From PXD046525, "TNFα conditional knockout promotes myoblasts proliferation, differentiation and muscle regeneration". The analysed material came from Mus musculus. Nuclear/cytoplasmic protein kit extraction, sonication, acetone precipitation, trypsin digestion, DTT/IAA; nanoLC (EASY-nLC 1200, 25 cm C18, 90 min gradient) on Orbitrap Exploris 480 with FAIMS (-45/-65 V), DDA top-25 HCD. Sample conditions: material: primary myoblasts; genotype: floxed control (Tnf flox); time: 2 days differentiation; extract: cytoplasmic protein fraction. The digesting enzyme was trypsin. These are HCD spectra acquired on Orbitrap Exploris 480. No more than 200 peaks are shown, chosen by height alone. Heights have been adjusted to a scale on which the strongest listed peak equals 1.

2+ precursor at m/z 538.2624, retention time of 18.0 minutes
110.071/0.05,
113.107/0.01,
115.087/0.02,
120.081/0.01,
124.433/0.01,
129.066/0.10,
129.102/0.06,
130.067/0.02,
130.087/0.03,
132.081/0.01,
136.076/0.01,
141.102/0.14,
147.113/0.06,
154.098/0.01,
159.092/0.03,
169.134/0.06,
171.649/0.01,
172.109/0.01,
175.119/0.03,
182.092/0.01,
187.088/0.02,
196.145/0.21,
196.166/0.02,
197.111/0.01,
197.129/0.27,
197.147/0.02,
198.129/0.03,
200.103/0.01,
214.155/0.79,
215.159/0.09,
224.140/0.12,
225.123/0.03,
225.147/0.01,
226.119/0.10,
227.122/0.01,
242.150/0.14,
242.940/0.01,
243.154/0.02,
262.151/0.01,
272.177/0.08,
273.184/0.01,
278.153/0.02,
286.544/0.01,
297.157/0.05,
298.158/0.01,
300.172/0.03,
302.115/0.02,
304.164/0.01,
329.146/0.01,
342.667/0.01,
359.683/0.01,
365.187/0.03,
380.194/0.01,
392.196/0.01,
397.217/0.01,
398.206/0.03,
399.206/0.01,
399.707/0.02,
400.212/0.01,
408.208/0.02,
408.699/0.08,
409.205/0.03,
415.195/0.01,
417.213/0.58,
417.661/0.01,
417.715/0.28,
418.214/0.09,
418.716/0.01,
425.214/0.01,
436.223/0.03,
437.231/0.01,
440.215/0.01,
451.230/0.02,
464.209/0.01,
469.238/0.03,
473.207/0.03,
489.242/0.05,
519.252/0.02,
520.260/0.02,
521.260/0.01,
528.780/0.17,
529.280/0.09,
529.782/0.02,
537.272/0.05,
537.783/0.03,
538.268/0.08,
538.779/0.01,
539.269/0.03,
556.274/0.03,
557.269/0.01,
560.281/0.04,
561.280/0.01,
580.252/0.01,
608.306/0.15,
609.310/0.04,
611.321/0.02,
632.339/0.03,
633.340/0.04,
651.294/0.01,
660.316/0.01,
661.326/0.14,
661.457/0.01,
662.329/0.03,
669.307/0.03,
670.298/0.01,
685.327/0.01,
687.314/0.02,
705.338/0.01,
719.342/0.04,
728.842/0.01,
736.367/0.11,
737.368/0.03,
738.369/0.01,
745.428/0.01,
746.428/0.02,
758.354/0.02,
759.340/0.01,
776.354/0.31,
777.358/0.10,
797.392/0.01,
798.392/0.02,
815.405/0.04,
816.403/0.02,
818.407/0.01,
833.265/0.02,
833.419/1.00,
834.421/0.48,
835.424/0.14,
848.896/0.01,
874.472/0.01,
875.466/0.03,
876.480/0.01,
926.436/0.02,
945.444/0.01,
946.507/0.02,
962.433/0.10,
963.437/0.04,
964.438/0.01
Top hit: IWDTAGQER [0.80]; alternatively LWDTAGQER [0.10]
The sequence fits with Ile and with Leu.
Fragment ions for the first candidate: [(159.092, "immonium W"), (175.119, "y1"), (272.177, "a2"), (300.172, "b2"), (304.164, "y2"), (415.195, "b3"), (473.207, "y8-NH3^2"), (489.242, "y4"), (560.281, "y5"), (561.280, "y5+i"), (661.326, "y6"), (662.329, "y6+i"), (776.354, "y7"), (777.358, "y7+i"), (962.433, "y8"), (963.437, "y8+i"), (964.438, "y8+2i")]